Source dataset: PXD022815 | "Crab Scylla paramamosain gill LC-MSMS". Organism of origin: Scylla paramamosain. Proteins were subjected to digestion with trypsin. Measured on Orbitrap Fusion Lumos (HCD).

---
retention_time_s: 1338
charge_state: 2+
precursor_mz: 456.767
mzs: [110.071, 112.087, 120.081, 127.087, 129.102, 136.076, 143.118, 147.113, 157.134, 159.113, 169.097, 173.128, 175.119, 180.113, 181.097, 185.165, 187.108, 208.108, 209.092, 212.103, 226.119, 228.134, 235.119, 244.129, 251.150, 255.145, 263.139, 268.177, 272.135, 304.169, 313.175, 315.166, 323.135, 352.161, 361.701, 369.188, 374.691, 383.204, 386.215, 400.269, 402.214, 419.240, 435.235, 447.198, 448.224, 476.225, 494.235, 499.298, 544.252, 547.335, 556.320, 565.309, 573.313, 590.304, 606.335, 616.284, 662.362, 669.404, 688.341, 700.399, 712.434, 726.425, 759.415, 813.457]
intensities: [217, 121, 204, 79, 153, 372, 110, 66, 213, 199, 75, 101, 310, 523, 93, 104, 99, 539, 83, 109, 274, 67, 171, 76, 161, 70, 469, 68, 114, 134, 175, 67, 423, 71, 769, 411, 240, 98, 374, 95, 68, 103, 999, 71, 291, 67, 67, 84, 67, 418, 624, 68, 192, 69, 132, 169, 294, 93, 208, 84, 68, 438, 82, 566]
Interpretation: VSGLGLPNR, secure, 99%
Modified residues: none | Calculated mass: 911.5189 Da | Backbone bonds with an ion: 7 of 8 | Source protein: Tyrosinase copper-binding domain-containing protein (O3P69_015327, A0AAW0T3R8) | Residues: 582-590 | Taxon: Scylla paramamosain | Termini: one end was not made by the enzyme
Fragment ions:
112.087	Imm-R-NH3
159.113	a2
169.097	b2-H2O
175.119	y1
187.108	b2
226.119	b3-H2O
228.134	internal GLG
244.129	b3
272.135	y2-NH3
315.166	internal SGLG
369.188	y3-NH3
386.215	y3
499.298	y4
556.320	y5
669.404	y6
726.425	y7
813.457	y8